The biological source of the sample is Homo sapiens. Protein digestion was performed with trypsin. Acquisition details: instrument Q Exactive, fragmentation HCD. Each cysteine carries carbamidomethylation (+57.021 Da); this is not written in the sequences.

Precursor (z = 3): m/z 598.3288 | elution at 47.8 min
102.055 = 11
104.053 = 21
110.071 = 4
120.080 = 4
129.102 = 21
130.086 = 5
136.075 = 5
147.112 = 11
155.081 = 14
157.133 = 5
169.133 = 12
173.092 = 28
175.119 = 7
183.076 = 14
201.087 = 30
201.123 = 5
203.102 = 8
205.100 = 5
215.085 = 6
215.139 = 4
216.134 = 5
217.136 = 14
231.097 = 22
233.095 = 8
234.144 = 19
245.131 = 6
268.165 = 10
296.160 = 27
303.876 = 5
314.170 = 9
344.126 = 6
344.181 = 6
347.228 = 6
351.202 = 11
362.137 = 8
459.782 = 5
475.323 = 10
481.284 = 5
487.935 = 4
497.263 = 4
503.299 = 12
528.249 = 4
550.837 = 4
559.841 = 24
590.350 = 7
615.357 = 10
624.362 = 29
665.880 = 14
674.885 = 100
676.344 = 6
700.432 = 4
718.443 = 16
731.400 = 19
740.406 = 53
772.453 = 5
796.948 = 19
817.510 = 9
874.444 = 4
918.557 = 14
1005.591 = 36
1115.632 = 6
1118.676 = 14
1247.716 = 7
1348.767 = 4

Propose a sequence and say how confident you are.
EALMTELSTVKDKLSK
Posterior probability: 0.99
Close rivals: none in contention

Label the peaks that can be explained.
a1 = 102.055, imm M = 104.053, y1-H2O = 129.102, y1-NH3 = 130.086, y1 = 147.112, a2 = 173.092, b2-H2O = 183.076, b2 = 201.087, LS internal = 201.123, TE-CO internal = 203.102, MT-CO internal = 205.100, MT-H2O internal = 215.085, y2-H2O = 216.134, LM-CO internal = 217.136, TE internal = 231.097, MT internal = 233.095, y2 = 234.144, LM internal = 245.131, b3-H2O = 296.160, b3 = 314.170, MTE-H2O internal = 344.126, TEL internal = 344.181, y3 = 347.228, MTE internal = 362.137, y8^2+ = 459.782, y4 = 475.323, y9^2+ = 503.299, b5-H2O = 528.249, y10-H2O^2+ = 550.837, y10^2+ = 559.841, y5 = 590.350, y11-H2O^2+ = 615.357, y11^2+ = 624.362, y12-H2O^2+ = 665.880, y12^2+ = 674.885, y6-H2O = 700.432, y6 = 718.443, y13-H2O^2+ = 731.400, y13^2+ = 740.406, y14^2+ = 796.948, y7 = 817.510, y8 = 918.557, y9 = 1005.591, y10 = 1118.676, y11 = 1247.716, y12 = 1348.767

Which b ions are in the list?
b2 and b3.

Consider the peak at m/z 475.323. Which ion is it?
m/z 475.323 represents y4, namely the last 4 residues (KLSK), charge 1+.